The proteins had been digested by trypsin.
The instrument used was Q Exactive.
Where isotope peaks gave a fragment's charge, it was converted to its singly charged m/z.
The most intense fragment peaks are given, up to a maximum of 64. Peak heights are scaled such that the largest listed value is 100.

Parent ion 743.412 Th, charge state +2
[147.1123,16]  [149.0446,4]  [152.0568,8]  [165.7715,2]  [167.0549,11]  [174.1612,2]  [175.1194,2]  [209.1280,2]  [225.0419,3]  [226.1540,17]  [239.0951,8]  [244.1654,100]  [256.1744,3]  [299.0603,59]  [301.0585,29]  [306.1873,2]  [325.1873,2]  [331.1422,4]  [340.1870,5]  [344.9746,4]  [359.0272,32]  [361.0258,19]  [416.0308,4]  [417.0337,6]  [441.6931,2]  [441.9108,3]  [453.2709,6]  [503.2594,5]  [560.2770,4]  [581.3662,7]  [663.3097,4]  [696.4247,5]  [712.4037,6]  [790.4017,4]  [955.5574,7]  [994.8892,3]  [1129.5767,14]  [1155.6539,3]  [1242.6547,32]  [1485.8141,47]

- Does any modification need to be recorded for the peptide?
  Yes. Modification(s): carbamidomethylation on C3.

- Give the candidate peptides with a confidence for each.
  LGC[+57.0215]TVMKPELIPK (prob. 0.99)

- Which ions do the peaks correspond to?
  244.1654 -> y2+, 1485.8141 -> prec+, 1242.6547 -> b11+, 226.1540 -> y2-H2O+, 147.1123 -> y1+, 1129.5767 -> b10+, 581.3662 -> y5-H2O+, 955.5574 -> y8+, 453.2709 -> int(PELI), 340.1870 -> int(PEL), 696.4247 -> y6+, 331.1422 -> b3+, 790.4017 -> b7+